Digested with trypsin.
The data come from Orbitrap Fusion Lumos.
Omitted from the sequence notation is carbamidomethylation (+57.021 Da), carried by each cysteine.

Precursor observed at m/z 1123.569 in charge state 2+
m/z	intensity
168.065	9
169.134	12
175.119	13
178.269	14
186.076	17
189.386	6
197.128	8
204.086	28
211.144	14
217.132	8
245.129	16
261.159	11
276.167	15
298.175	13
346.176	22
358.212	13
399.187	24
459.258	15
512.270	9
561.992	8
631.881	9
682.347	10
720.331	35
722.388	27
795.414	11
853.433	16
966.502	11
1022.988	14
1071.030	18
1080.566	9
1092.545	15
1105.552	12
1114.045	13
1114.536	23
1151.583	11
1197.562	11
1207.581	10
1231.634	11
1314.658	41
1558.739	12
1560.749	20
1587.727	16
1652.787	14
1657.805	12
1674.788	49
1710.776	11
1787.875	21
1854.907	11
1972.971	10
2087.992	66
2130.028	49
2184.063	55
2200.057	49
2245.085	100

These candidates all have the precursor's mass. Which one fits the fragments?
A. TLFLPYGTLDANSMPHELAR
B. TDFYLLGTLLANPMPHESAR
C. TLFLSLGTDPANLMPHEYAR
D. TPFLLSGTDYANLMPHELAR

Select D (TPFLLSGTDYANLMPHELAR). b and y ions matched: 4 for A, 1 for B, 1 for C and 12 for D.

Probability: 0.99
Ions assigned: y15 1674.79, y11 1314.66, y6 722.39, b3 346.18, y16 1787.88, y14 1587.73, y7 853.43, b4 459.26, internal PFL 358.21, y1 175.12, y8 966.50, y10 1151.58, y9 1080.57